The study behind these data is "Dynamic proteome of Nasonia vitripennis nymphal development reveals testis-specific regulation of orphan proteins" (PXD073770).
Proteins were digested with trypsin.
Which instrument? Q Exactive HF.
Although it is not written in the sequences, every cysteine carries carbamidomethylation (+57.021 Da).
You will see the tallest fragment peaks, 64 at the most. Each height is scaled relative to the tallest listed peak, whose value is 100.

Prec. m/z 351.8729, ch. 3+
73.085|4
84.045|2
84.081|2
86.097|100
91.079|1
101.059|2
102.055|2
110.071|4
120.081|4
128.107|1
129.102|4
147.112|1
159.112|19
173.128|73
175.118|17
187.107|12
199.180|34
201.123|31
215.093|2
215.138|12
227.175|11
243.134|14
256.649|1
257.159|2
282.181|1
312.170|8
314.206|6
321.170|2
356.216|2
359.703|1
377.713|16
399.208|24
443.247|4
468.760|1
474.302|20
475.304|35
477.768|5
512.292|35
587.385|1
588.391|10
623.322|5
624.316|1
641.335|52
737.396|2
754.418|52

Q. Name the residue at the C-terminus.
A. Arginine, i.e. R.

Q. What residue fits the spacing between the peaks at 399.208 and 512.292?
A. A gap of 113.084 fits leucine or isoleucine (L/I), residue mass 113.084.

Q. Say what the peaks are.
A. 84.045 (imm. E-H2O), 86.097 (imm. L/I), 102.055 (imm. E), 110.071 (imm. H), 159.112 (a2), 173.128 (int. SI-CO), 175.118 (y1), 187.107 (b2), 199.180 (int. IL-CO), 201.123 (int. SI), 215.138 (int. LE-CO), 227.175 (int. IL), 243.134 (int. LE), 256.649 (y4(2+)), 282.181 (b3-H2O), 314.206 (int. SIL), 321.170 (y5(2+)), 356.216 (int. ILE), 377.713 (y6(2+)), 399.208 (y3), 443.247 (int. SILE), 468.760 (y8-H2O(2+)), 477.768 (y8(2+)), 512.292 (y4), 623.322 (y5-H2O), 641.335 (y5), 737.396 (y6-NH3), 754.418 (y6)

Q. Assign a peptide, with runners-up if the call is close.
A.
1. VSILEISHR (prob. 99%)

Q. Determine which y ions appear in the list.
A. y1, y3, y4, y5, y6 and y8.

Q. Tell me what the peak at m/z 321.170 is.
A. m/z 321.170 is due to y5(2+), that is, the last 5 residues (EISHR), charge 2+.

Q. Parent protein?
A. phosphoserine transaminase (100116064, A0A7M7LLB6), residues 39 to 47.

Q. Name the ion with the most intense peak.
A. You are looking at imm. L/I at m/z 86.097, which corresponds to the immonium ion of leucine or isoleucine.